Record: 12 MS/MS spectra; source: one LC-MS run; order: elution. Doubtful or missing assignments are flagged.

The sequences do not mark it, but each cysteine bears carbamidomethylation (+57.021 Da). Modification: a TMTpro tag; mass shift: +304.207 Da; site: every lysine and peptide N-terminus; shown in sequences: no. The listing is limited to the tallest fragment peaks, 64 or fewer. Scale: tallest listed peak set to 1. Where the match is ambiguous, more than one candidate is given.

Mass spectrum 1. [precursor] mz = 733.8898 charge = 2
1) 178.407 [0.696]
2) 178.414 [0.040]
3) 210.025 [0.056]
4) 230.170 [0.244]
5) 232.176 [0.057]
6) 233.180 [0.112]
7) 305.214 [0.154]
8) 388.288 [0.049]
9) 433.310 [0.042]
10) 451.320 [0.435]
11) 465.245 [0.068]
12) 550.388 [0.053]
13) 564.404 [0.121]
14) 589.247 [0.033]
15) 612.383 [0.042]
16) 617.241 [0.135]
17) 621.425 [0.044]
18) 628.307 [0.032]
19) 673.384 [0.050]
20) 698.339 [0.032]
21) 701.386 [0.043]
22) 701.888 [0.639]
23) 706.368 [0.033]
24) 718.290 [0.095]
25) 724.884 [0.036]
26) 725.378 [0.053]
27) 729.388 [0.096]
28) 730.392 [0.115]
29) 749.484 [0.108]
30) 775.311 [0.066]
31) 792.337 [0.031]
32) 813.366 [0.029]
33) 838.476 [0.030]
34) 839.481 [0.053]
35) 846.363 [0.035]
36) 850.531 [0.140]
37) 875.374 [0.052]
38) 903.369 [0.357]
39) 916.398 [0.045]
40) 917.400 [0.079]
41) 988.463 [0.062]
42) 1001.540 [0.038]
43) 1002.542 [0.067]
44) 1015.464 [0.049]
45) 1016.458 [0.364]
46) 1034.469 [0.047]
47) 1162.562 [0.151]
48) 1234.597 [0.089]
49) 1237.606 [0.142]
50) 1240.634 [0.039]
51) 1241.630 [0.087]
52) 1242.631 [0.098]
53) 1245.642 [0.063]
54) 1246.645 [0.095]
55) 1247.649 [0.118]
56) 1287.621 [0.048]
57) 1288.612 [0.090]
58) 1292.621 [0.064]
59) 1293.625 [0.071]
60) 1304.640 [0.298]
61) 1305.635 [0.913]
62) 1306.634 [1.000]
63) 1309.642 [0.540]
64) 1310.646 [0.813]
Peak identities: y1 (451.320), whole tag (305.214), b5 iso1 (917.400), b1 (465.245), y6 iso1 (1002.542), y5 iso1 (839.481), y2 (550.388), b6 (1015.464), b5 (916.398), y3 (621.425), y1-H2O (433.310), y6 (1001.540), precursor-NH3++ (724.884), b2 (628.307), y5 (838.476)
Ranked matches:
  CYGCAVK with an M+1 precursor, 0.60
  something unlisted, 0.40
Neutral mass: 1465.765 Da (M+1 peak)

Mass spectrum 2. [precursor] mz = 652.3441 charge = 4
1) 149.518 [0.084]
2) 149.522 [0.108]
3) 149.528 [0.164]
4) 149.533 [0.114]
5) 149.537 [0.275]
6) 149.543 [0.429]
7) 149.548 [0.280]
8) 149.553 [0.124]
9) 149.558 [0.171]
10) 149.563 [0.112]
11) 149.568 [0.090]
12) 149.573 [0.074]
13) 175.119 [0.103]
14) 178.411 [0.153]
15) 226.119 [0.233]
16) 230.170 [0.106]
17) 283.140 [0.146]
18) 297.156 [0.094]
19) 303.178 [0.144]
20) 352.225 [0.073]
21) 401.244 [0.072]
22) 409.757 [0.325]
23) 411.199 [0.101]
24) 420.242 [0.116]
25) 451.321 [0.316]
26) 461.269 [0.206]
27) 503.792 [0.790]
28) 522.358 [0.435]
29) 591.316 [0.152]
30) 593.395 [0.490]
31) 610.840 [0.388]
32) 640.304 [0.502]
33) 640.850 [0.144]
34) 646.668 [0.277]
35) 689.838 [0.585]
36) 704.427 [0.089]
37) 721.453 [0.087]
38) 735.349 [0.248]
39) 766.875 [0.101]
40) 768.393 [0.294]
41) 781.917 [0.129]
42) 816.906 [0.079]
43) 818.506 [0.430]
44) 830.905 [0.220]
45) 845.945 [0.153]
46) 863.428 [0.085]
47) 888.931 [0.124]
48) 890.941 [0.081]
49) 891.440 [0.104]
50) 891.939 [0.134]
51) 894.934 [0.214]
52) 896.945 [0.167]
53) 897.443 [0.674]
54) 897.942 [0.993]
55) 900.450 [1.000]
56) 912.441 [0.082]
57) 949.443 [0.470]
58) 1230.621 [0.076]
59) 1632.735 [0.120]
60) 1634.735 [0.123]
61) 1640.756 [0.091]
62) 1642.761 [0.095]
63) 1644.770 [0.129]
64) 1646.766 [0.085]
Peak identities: b10++ (689.838), b9++ (640.304), y3 (593.395), y2 (522.358), y5 (818.506), y5++ (409.757), y1 (451.321), b13++ (830.905), b14++ (894.934), b2-H3PO4 (461.269), b14-H3PO4++ (845.945), b9-H3PO4++ (591.316), PGQ internal (283.140), b10-H3PO4++ (640.850), b13-H3PO4++ (781.917), PGQQ internal (411.199), b12++ (766.875), PQA internal (297.156), y4-NH3 (704.427), y4 (721.453), y5-NH3++ (401.244)
Ranked matches:
  SS[+79.9663]PSARPPDVPGQQPQAAK, 0.65
  S[+79.9663]SPSARPPDVPGQQPQAAK, 0.30
The fragments leave the site open.
Neutral mass: 2605.347 Da

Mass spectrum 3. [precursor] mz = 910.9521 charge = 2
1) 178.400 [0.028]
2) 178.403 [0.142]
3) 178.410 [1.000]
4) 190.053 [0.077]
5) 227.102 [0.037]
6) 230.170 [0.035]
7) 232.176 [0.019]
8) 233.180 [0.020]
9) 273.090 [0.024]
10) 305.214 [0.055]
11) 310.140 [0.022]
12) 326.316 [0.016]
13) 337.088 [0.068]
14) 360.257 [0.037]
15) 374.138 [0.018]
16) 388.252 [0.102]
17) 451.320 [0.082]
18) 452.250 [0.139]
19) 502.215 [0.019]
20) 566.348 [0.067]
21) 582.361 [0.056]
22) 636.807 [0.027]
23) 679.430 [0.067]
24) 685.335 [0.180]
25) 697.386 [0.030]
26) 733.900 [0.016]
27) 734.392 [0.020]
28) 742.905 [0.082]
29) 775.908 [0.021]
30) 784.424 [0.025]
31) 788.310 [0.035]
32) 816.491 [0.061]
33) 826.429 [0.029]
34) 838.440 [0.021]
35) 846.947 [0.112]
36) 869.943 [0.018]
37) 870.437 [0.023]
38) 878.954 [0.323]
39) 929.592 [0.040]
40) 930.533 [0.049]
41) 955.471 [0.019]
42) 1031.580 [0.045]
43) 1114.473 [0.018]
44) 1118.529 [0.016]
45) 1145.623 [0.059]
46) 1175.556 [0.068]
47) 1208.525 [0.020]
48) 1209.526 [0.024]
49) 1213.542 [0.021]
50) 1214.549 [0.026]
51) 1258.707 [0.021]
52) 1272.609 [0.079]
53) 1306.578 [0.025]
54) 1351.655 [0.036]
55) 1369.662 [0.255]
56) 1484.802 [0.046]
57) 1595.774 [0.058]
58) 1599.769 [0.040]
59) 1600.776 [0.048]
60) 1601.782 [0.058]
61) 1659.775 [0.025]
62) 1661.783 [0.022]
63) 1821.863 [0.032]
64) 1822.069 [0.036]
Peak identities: precursor-CH4SO++ (878.954), y9 (1369.662), y9++ (685.335), b1 (452.250), y1 (451.320), y8 (1272.609), y7 (1175.556), y2 (582.361), whole tag (305.214), y9-H2O (1351.655), y3 (697.386), y4 (826.429), y8++ (636.807), y5 (955.471), y6 (1118.529)
Ranked matches:
  M[+15.9949]PPGYEEDMK, 0.90
Matched intensity: 32%
Cleavages seen: 9 of 9
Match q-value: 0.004
Neutral mass: 1819.890 Da

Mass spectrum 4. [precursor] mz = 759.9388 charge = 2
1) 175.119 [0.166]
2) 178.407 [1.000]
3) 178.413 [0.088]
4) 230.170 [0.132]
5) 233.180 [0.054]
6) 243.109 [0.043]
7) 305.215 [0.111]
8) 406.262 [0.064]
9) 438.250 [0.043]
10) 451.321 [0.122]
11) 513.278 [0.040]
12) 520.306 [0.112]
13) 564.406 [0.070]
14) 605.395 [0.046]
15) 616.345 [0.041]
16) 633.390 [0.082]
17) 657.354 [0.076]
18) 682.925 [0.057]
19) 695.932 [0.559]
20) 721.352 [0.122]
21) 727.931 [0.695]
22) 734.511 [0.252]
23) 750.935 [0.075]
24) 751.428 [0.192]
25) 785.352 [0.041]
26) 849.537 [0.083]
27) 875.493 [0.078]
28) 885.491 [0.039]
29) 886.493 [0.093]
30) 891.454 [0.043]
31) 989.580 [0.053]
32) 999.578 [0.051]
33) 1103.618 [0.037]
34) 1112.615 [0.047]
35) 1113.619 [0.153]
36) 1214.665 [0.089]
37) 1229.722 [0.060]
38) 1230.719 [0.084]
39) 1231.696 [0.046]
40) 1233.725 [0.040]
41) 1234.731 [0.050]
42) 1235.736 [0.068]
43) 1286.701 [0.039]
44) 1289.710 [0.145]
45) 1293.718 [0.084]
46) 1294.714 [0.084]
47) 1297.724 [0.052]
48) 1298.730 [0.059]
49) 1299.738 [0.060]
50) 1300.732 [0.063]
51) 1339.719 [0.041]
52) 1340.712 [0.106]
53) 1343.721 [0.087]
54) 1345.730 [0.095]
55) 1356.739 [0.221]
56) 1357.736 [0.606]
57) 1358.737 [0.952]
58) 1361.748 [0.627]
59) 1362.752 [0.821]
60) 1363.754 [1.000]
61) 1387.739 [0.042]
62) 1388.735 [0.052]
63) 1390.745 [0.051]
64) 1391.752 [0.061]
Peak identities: y1 (175.119), y9 iso1 (1113.619), b2 (520.306), whole tag (305.215), y7 iso1 (886.493), b3 (633.390), b5 (875.493), precursor-NH3++ (750.935), b1 (406.262), y9 (1112.615), a3 (605.395), y4-NH3 (513.278), y7 (885.491)
Ranked matches:
  TNIQNLNQLR with an M+1 precursor, 0.50
  something unlisted, 0.50
Neutral mass: 1517.863 Da (M+1 peak)

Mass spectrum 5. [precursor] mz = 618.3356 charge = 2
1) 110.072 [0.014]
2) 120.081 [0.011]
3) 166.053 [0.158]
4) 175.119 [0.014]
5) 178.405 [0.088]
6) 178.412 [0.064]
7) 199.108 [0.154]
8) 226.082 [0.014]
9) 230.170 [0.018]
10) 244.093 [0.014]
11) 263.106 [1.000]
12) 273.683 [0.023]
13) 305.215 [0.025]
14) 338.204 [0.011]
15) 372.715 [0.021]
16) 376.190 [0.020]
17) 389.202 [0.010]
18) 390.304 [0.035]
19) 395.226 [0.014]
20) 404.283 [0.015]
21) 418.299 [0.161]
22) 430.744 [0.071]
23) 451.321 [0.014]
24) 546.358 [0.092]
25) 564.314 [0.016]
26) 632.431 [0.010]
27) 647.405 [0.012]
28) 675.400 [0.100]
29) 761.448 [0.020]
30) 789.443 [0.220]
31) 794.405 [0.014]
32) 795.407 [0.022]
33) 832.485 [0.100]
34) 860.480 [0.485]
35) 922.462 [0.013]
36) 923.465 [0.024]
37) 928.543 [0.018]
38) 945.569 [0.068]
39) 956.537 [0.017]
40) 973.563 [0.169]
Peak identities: y2 (263.106), b5 (860.480), b4 (789.443), b6 (973.563), b1 (418.299), y1 (166.053), y2-CH4SO (199.108), a5 (832.485), b3 (675.400), b2 (546.358), a6 (945.569), a1 (390.304), whole tag (305.215), y3 (376.190), a4 (761.448), b6-NH3 (956.537), EN internal (244.093), EN-H2O internal (226.082), a3 (647.405)
Ranked matches:
  IQENALPM[+15.9949], 0.99
Matched intensity: 85%
Cleavages seen: 7 of 7
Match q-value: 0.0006
Neutral mass: 1234.657 Da

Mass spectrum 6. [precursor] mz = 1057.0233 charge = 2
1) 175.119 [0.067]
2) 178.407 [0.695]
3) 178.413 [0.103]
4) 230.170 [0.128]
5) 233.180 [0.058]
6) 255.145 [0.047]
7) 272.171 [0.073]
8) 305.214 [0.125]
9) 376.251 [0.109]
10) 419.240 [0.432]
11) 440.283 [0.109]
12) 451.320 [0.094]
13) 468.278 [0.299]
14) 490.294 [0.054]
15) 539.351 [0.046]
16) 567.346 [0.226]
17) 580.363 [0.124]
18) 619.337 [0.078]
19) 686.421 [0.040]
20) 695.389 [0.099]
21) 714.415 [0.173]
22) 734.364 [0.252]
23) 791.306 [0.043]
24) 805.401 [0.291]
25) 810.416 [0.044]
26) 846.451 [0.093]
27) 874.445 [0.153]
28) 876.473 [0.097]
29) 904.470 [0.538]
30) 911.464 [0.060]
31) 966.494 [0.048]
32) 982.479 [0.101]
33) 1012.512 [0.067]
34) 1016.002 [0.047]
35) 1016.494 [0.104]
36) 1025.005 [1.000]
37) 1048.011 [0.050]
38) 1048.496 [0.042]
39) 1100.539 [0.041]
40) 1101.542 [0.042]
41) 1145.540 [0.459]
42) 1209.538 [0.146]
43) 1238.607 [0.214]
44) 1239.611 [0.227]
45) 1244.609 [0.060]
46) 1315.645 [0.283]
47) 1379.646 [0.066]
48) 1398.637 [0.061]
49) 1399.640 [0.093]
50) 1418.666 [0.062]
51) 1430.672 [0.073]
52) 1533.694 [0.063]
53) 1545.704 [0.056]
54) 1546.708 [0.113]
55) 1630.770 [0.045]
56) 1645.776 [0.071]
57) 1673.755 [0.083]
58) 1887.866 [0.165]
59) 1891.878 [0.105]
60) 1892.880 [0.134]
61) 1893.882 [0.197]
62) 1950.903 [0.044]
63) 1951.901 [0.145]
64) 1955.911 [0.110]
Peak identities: b1 (468.278), y8 iso1 (1239.611), b2 (567.346), y8 (1238.607), b3 (714.415), b4 (874.445), whole tag (305.214), y2 (580.363), y10 iso1 (1546.708), a1 (440.283), y3 (695.389), y1 (451.320), a4 (846.451), b9-H2O (1399.640), y6 (1012.512), y9 (1398.637), y5 (911.464), y10 (1545.704), precursor-NH3++ (1048.011), a2 (539.351), y4 (810.416), b6 iso1 (1101.542), b6 (1100.539), a3 (686.421)
Ranked matches:
  YVFCPETTDDEK with an M+1 precursor, 0.99
Matched intensity: 28%
Cleavages seen: 10 of 11
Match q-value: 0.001
Neutral mass: 2112.032 Da (M+1 peak)

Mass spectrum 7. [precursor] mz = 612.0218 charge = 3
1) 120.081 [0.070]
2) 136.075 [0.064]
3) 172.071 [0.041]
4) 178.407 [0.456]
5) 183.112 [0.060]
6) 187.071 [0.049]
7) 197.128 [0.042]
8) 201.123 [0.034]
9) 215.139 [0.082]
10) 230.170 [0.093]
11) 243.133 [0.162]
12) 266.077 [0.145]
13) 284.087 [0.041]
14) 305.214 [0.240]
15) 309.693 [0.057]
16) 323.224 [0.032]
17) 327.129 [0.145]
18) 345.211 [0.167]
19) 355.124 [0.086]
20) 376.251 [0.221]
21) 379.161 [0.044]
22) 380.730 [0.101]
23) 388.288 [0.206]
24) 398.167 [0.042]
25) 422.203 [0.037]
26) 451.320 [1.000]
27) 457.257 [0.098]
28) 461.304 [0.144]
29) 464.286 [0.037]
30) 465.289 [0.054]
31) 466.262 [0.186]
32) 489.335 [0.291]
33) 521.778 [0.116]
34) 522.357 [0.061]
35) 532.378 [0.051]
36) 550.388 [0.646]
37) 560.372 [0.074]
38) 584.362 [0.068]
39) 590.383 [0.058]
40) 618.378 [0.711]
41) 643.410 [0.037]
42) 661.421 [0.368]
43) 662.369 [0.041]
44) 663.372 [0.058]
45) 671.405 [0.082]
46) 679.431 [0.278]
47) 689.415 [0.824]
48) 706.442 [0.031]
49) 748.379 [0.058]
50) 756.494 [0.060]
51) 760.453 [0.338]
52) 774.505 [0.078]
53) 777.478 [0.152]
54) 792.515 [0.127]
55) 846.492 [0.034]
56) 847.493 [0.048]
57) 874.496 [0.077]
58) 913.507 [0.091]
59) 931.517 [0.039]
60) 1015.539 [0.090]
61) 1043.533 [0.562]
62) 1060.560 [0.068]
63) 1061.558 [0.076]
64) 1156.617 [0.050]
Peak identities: y1 (451.320), b4 (689.415), b3 (618.378), y2 (550.388), b8-NH3 (1043.533), y3 (661.421), b5 (760.453), b2 (489.335), whole tag (305.214), b1 (376.251), LE internal (243.133), b7-H2O (913.507), LE-CO internal (215.139), b4-H2O (671.405), y4 (774.505), b6 (874.496), b8 iso1 (1061.558), b8 (1060.560), y4-H2O (756.494), a3 (590.383), y2-H2O (532.378), b9-NH3 (1156.617), GE internal (187.071), NG internal (172.071), b7 (931.517), y3-H2O (643.410)
Ranked matches:
  ALEAANGELE[-18.0106]VK, 0.80
  ALEAANGE[-18.0106]LEVK, 0.05
The fragments leave the site open.
Neutral mass: 1833.044 Da

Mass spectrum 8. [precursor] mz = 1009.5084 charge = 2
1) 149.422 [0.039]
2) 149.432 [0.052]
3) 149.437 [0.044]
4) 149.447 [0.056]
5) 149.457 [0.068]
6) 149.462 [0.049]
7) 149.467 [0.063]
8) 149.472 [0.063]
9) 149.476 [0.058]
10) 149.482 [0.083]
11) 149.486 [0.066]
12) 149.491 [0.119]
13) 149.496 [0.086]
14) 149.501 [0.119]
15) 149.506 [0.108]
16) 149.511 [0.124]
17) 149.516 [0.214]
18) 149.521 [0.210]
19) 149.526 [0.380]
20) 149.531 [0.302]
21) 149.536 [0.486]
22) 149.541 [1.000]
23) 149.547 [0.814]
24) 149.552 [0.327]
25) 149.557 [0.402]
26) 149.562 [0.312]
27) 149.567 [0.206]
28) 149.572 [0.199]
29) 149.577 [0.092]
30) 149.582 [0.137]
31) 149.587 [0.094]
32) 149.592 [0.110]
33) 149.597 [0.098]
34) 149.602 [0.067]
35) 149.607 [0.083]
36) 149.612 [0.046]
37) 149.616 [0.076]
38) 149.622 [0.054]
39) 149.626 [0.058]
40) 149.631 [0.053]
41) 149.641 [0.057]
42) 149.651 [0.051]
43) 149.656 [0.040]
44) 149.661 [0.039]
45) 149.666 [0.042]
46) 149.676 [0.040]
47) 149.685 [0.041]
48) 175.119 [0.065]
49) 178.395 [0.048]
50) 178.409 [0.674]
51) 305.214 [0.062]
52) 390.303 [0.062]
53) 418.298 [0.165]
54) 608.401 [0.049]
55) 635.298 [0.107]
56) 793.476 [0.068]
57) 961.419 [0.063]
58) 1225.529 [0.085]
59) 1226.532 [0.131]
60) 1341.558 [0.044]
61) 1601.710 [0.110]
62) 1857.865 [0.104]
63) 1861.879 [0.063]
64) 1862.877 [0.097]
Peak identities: b1 (418.298), y5 (635.298), y10 (1225.529), b4 (793.476), y1 (175.119), y8 (961.419), a1 (390.303), whole tag (305.214)
Ranked matches:
  IFLDTYPNDETTER, 0.60
  something unlisted, 0.40
Neutral mass: 2017.002 Da

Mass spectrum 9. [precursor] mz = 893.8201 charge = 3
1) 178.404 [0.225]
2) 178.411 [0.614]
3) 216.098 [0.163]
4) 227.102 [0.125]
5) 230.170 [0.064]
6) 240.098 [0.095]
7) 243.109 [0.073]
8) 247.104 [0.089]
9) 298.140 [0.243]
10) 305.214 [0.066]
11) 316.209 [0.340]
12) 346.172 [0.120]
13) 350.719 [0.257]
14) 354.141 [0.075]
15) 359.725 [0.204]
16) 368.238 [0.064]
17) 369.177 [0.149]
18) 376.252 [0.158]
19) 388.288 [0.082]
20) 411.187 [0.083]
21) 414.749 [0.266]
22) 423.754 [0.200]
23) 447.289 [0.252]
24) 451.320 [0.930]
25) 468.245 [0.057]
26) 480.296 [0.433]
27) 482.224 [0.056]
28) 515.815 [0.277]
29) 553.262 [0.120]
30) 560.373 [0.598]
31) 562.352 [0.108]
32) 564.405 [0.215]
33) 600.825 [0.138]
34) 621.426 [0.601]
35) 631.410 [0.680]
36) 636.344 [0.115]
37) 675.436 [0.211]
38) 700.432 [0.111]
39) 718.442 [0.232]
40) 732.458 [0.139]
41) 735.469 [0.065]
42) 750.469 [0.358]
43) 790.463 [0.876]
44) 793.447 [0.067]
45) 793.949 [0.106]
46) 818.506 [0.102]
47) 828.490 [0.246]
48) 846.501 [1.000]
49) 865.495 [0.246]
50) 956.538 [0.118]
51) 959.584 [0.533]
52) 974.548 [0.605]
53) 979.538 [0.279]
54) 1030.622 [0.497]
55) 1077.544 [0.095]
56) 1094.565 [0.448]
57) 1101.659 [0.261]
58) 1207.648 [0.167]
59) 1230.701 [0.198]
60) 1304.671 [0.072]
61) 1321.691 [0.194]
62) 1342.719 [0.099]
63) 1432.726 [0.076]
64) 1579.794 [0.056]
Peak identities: b6 (846.501), y1 (451.320), b4 (631.410), y3 (621.426), b3 (560.373), b7 (959.584), b8 (1030.622), y7 (1094.565), y4 (750.469), y6 (979.538), b9 (1101.659), b2 (447.289), b6-H2O (828.490), y5 (865.495), b5 (718.442), y2 (564.405), b10 (1230.701), y9 (1321.691), y8 (1207.648), SQ internal (216.098), b1 (376.252), y4-H2O (732.458), b5-H2O (700.432), a6 (818.506), y7-NH3 (1077.544), y10-NH3 (1432.726), QN internal (243.109), y9-NH3 (1304.671), whole tag (305.214)
Ranked matches:
  AALASQIAAEQNLDNDEGLK, 0.99
Matched intensity: 57%
Cleavages seen: 19 of 19
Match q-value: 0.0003
Neutral mass: 2678.438 Da

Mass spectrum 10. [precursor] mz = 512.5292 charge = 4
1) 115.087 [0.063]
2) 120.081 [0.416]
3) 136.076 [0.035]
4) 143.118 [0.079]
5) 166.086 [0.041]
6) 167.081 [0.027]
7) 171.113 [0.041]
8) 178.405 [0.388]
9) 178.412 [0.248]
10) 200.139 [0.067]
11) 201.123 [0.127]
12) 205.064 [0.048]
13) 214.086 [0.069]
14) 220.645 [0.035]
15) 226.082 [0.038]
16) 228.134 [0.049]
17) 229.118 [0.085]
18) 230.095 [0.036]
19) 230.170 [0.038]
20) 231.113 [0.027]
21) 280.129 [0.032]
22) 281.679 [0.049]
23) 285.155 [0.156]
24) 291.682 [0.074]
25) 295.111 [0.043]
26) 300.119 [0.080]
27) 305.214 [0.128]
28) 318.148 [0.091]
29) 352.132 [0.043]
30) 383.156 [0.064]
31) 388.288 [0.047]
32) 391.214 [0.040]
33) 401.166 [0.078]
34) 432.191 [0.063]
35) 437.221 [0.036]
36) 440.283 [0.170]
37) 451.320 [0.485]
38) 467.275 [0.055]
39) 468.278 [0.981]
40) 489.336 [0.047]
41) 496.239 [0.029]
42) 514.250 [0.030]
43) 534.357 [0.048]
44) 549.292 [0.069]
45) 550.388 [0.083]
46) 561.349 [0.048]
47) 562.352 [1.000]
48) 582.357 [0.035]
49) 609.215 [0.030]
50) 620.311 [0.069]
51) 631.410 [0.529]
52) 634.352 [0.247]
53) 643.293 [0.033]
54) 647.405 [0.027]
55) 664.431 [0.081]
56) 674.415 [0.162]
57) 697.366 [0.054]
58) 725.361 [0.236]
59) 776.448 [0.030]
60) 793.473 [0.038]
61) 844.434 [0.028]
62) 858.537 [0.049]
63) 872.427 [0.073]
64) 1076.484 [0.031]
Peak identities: b1 (468.278), y3 (631.410), y1 (451.320), Imm-F (120.081), b3 (725.361), a1 (440.283), GIN internal (285.155), whole tag (305.214), M[+15.9949]GI internal (318.148), b4 (872.427), M[+15.9949]GIN internal (432.191), a3 (697.366), y5 (858.537), y2 (534.357), FM[+15.9949]G internal (352.132), Imm-Y (136.076), b6 (1076.484), PCFM[+15.9949]G internal (609.215), a4 (844.434)
Ranked matches:
  YPCFM[+15.9949]GINIPT[-18.0106]K, 0.90
Matched intensity: 47%
Cleavages seen: 8 of 11
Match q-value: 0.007
Neutral mass: 2046.088 Da

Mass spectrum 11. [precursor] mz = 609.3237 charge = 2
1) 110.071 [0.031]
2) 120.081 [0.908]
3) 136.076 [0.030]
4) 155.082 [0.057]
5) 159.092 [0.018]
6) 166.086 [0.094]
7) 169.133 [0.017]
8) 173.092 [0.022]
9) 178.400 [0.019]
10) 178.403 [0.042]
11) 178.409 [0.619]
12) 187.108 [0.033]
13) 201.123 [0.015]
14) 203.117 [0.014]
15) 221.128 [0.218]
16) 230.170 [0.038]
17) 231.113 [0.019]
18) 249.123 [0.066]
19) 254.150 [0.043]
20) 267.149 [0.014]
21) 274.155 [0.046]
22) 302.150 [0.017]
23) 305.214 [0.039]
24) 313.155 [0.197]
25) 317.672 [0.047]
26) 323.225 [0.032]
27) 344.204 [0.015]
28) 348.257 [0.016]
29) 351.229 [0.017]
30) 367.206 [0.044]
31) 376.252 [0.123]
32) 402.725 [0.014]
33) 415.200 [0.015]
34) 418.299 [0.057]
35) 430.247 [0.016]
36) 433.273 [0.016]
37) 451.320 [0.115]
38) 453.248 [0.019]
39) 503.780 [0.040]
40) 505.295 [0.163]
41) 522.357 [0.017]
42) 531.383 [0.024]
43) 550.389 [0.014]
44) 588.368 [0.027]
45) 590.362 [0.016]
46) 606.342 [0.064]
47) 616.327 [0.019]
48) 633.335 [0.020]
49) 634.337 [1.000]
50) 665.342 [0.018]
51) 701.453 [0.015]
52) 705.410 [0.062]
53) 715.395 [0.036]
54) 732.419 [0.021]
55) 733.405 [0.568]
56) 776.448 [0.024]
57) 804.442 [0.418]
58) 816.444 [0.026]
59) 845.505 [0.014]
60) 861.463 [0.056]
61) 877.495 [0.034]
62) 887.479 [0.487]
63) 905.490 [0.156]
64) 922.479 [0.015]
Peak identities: b3 (634.337), Imm-F (120.081), b4 (733.405), b6-H2O (887.479), b5 (804.442), TF-CO internal (221.128), y2 (313.155), b2 (505.295), b6 (905.490), b1 (376.252), y1 (166.086), TF internal (249.123), a3 (606.342), a4 (705.410), AT-H2O internal (155.082), whole tag (305.214), b4-H2O (715.395), a6 (877.495), a5 (776.448), AT internal (173.092), b3-H2O (616.327), TF-H2O internal (231.113), a1 (348.257)
Ranked matches:
  AEEVATFF, 0.99
Matched intensity: 74%
Cleavages seen: 7 of 7
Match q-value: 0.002
Neutral mass: 1216.633 Da

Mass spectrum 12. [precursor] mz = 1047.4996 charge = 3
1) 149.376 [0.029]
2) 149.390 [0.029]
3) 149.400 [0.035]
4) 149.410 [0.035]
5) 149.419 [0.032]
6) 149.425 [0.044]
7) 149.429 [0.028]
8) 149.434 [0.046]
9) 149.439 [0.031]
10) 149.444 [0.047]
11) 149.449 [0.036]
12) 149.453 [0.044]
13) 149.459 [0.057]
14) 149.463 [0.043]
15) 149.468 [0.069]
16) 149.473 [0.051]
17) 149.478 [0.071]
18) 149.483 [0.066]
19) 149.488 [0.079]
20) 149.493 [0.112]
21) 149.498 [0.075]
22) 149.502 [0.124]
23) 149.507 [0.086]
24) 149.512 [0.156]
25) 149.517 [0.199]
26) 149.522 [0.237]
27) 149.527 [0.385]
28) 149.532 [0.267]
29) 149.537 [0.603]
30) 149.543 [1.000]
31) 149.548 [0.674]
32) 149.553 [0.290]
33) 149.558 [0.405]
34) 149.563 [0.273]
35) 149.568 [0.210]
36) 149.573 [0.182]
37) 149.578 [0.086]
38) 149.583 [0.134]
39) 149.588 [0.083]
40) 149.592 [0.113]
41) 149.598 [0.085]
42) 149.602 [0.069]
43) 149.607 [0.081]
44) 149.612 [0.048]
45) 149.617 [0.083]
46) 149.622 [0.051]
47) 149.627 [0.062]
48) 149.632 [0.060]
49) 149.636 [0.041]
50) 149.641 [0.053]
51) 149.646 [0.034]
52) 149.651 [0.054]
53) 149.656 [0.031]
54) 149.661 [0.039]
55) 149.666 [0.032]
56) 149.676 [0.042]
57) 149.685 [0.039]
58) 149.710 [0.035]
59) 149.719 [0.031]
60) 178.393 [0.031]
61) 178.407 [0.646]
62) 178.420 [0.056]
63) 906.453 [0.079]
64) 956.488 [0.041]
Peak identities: b14++ (906.453)
Ranked matches:
  EGPIIIHTDEADSEVLYPNYQSCW, 0.60
  something unlisted, 0.40
Neutral mass: 3139.477 Da

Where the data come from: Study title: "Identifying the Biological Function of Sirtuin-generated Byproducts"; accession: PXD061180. Taxon: Homo sapiens. Experimental condition: strain: HCT116; material: cell lysate; extract: soluble fraction after 48-58 °C heat gradient; multiplexed treatments: water control, O-acetyl-ADP-ribose, ADP-ribose, nicotinamide, NAD, AMP (1 mM each). Proteolysis: trypsin. Fragmentation: HCD; instrument: Orbitrap Fusion Lumos.